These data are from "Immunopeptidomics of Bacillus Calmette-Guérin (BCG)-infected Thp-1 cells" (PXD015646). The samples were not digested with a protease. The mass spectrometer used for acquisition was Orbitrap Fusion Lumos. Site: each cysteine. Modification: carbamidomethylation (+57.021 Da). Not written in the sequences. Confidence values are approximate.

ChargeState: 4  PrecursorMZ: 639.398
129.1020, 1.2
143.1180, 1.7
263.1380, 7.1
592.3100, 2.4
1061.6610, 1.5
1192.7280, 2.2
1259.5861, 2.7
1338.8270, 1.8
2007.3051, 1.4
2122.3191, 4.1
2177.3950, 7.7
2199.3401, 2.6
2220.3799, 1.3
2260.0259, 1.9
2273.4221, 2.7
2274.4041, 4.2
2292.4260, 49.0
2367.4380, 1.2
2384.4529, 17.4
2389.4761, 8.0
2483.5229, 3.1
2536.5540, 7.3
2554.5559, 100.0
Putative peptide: AVGKNKRLTKGGKKGAKKKVVDPF
Estimated confidence: probable
Runners-up: none in contention
Mods: none
Backbone bonds with an ion: 7 of 23
Source protein: Small ribosomal subunit protein eS1 (RPS3A, P61247)
Residues: 2-25
Precursor neutral mass: 2553.563 Da
Fragment annotation:
143.1180	a2
263.1380	y2
1192.7280	y22^2
1338.8270	b13
2177.3950	b21
2199.3401	y20
2274.4041	b22-H2O
2292.4260	b22
2367.4380	y22-NH3
2384.4529	y22
2389.4761	b23
2483.5229	y23
2554.5559	precursor